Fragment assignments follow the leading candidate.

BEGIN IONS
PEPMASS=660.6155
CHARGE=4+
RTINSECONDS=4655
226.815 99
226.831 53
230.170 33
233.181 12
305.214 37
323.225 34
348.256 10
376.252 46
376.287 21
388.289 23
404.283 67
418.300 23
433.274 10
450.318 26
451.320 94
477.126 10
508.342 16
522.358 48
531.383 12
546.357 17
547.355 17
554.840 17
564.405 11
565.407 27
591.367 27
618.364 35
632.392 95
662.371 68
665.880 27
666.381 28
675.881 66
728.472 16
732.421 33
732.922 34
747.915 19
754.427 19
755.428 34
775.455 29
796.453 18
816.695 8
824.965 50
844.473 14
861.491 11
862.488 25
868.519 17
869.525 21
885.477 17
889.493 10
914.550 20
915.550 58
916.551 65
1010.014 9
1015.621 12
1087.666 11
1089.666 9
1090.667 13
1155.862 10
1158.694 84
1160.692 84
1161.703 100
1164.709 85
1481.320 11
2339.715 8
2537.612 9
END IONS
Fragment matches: y1 = 451.320, y2 = 522.358, y8^2+ = 618.364, y9^2+ = 675.881, y10^2+ = 732.421, y11^2+ = 796.453, y12^2+ = 824.965, y13^2+ = 889.493, b1 = 418.300, b3 = 662.371, b4 = 775.455, b5 = 862.488, b15^2+ = 1010.014, b5-18 = 844.473, tag ion = 305.214, y10^2+ iso1 = 732.922
ID: (tmtpro)-IS(fo)ELSEGQIDTLRDEVAK(tmtpro) - 85% or none of these - 15%
Modified residues: a TMTpro tag on the N-terminus, formylation on S2 and a TMTpro tag on K18
Theoretical neutral mass: 2638.4311 Da
Precursor error: +0.7 ppm
Explained intensity: 29%
Observed mass: 2638.433 Da

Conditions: Peptides were generated by digestion with trypsin. The measurements were made on Orbitrap Fusion Lumos.